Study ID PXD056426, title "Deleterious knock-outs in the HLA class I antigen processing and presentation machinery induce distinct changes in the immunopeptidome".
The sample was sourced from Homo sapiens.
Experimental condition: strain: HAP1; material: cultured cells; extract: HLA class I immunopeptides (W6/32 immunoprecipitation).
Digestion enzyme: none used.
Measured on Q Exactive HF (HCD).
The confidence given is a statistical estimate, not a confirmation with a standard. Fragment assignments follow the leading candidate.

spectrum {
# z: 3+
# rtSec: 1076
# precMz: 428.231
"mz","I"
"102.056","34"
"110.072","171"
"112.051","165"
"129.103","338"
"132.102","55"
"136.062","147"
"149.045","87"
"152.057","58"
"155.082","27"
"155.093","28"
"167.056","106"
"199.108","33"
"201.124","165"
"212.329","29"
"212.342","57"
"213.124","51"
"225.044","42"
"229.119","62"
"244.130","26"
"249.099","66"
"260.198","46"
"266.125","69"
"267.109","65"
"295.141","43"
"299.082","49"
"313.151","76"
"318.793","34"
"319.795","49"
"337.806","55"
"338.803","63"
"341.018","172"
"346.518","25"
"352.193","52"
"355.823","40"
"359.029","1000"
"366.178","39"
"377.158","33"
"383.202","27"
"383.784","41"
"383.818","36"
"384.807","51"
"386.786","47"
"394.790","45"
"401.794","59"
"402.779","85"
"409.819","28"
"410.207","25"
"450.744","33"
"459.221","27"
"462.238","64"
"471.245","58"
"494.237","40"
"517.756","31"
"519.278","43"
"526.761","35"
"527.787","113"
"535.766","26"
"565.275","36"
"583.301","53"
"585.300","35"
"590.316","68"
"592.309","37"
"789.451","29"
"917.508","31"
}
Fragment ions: 132.102 [y1] | 260.198 [y2] | 519.278 [y5] | 590.316 [y6] | 789.451 [y8] | 917.508 [y9] | 527.787 [y10²⁺] | 352.193 [y10³⁺] | 592.309 [y11²⁺] | 229.119 [b2] | 366.178 [b3] | 494.237 [b4] | 565.275 [b5] | 450.744 [y9-NH3²⁺] | 583.301 [y11-H2O²⁺] | 201.124 [a2] | 102.056 [E immonium] | 110.072 [H immonium]
Putative peptide: VEHQAKAGSDKL, 0.99
Theoretical neutral mass: 1281.6677 Da
Intensity explained: 23%
Cleavages seen: 9 of 11
Organism: Homo sapiens
Order not shown by the fragments: G8-D10